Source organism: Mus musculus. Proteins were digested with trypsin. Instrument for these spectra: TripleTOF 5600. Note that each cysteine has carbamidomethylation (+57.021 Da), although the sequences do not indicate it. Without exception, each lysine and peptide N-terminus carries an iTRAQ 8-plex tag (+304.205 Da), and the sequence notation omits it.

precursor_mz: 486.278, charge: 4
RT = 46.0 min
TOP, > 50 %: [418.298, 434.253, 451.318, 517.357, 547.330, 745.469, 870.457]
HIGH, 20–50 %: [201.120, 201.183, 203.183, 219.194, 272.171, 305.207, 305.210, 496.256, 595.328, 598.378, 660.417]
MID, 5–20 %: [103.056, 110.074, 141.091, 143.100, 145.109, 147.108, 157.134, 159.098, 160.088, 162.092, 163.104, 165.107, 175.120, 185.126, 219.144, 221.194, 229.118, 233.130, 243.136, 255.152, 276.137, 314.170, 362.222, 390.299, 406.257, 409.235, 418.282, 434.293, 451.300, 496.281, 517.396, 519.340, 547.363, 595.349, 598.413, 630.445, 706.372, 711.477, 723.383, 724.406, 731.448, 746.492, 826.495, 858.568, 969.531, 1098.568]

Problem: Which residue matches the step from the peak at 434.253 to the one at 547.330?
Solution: The residue matching the gap of 113.077 is leucine or isoleucine (L/I), residue mass 113.084.

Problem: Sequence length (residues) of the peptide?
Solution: 14 amino acid residues.

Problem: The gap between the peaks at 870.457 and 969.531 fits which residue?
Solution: Peak-to-peak difference 99.074; matches valine (V), residue mass 99.068.

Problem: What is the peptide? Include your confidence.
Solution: ELLALEVFQVSHPR
How sure: confident, 99%

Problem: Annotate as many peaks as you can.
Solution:
  175.120 y1
  272.171 y2
  409.235 y3
  496.256 y4
  595.328 y5
  723.383 y6
  870.457 y7
  969.531 y8
  1098.568 y9
  434.253 b1
  547.330 b2
  660.417 b3
  731.448 b4
  706.372 y6-NH3
  406.257 a1
  519.340 a2
  314.170 internal ALE
  110.074 imm H
  305.210 whole tag

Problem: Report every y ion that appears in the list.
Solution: y1, y2, y3, y4, y5, y6, y7, y8 and y9.